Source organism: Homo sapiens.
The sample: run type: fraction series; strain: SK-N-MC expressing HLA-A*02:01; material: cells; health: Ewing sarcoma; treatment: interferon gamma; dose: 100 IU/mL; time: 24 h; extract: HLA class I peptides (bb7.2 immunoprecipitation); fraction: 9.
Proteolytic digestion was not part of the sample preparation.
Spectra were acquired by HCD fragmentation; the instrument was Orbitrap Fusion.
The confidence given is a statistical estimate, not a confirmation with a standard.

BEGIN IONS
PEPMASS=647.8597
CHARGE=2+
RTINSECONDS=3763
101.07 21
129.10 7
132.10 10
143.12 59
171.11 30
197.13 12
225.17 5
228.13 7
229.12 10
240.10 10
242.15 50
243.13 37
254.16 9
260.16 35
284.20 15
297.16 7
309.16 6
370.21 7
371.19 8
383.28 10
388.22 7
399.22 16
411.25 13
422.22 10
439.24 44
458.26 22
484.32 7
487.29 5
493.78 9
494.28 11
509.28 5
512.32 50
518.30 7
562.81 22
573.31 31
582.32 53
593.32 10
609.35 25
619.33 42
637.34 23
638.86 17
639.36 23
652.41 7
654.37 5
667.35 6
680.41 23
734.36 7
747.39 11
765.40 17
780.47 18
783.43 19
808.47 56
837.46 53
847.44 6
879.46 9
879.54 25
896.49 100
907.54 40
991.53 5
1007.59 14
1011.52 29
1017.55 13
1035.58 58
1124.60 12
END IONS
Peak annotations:
132.10 → y1
260.16 → y2
458.26 → y4
896.49 → y8
1011.52 → y9
1124.60 → y10
562.81 → y10++
171.11 → b2
284.20 → b3
399.22 → b4
837.46 → b8
242.15 → y2-H2O
243.13 → y2-NH3
879.46 → y8-NH3
1017.55 → b10-H2O
509.28 → b10-H2O++
573.31 → b11-H2O++
143.12 → a2
638.86 → p-H2O++
229.12 → int(ID)
254.16 → int(PR)
439.24 → int(PRAN)
637.34 → int(PRANPT)
101.07 → immonium Q
639.36 → p-H2O++ M+1
Best match: GIIDPRANPTQL
Confidence: near certain
PTMs: none
Precursor error: +0.6 ppm
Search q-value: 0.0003
Protein: Alpha-globin transcription factor CP2 (TFCP2, Q12800)
Position in protein: 159-170
Protein's organism: Homo sapiens
Neutral mass: 1293.705 Da
Residues whose order the peaks leave open: G1-I2, P5-N8, P9-T10
Probably mixed in: RLLEPAQVQQL (2+, m/z 647.88): b3 383.28, y3 388.22, y4 487.29, b4 512.32, b6 680.41, b7 808.47, b8 907.54